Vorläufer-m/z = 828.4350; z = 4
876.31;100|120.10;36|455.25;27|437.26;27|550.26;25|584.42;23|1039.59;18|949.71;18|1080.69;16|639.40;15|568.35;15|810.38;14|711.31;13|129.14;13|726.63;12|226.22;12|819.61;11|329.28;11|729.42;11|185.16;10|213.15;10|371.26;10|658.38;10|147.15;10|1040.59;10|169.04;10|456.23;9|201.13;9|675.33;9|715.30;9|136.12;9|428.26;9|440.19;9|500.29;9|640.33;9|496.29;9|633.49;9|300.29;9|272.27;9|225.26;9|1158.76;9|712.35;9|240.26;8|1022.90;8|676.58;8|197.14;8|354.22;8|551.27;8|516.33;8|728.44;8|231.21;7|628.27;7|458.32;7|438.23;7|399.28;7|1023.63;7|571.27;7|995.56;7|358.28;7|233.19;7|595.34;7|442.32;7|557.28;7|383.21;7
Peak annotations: [(147.15, "y1"), (516.33, "y5"), (728.44, "y7"), (1039.59, "y10"), (726.63, "y14²⁺"), (876.31, "y17²⁺"), (949.71, "y18²⁺"), (633.49, "y18³⁺"), (1080.69, "y20²⁺"), (1158.76, "y22²⁺"), (225.26, "b2"), (354.22, "b3"), (455.25, "b4"), (568.35, "b5"), (639.40, "b6"), (995.56, "b9"), (129.14, "y1-H2O"), (437.26, "b4-H2O"), (550.26, "b5-H2O"), (197.14, "a2"), (584.42, "y11²⁺ or y17³⁺"), (120.10, "F immonium"), (456.23, "b4 iso1"), (1040.59, "y10 iso1")]
Sequence: [Gln->pyro-Glu]-QLETLAEQVGVDFFPSDVGQKPVDIVNAALK (99%)
Mods: cyclisation to pyroglutamate on the N-terminus
Elemental formula: C150H236N36O48
Monoisotopic mass: 3309.7133 Da
Precursor mass error: -0.7 ppm
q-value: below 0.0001
Residues the ladder does not order: Q1-L2, E7-V9, G10-V11, D12-F13, P15-D17, V18-K21, P22-D24, I25-V26, N27-L30

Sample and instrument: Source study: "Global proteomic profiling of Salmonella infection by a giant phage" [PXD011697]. Sample source (organism): Salmonella phage SPN3US. Sample details: material: cells; medium: M9CA medium with glucose. Protein digestion was performed with trypsin. Which instrument? Orbitrap Fusion Lumos. Low-resolution MS/MS; allow 0.5 m/z on fragment masses.